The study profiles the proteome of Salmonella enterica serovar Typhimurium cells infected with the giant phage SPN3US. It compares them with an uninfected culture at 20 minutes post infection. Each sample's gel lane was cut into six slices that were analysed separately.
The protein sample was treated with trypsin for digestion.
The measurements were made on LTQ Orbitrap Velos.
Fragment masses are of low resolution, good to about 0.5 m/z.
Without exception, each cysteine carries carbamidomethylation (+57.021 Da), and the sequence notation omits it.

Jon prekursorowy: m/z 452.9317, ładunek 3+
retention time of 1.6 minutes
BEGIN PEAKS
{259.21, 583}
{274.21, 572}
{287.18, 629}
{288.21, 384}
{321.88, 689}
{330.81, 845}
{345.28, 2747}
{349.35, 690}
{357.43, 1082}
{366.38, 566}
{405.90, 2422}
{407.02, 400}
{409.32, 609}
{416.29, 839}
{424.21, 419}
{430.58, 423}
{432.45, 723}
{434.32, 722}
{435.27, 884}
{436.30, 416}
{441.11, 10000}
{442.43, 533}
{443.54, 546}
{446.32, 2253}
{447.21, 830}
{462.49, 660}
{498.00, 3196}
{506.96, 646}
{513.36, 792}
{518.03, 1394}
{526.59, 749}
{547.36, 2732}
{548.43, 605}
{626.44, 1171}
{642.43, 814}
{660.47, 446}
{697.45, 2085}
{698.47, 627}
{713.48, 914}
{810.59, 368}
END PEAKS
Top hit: [Delta:H(2)C(2)]-IFEPLALTTGIR (confidence 0.85)
Mods: an acetaldehyde adduct on the N-terminus; Precursor mass error: -5.9 ppm; Matched intensity: 59%; Bond coverage: 8 of 11; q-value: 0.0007; Order not shown by the fragments: I1-F2, G10-R12
Assignments:
- b9-18^2+, 498.00
- y3, 345.28
- y5, 547.36
- b7^2+, 405.90
- y4, 446.32
- b6, 697.45
- b5, 626.44
- y7-18^2+, 357.43
- y7-18, 713.48
- y6^2+, 330.81
- b3, 416.29
- y4 M+1, 447.21
- y6-18, 642.43
- b4, 513.36
- b6^2+, 349.35
- b9^2+, 506.96
- b2, 287.18
- b6 M+1, 698.47
- y5 M+1, 548.43
- a2, 259.21
- y5^2+, 274.21
- y7^2+, 366.38
- y6, 660.47
- b7, 810.59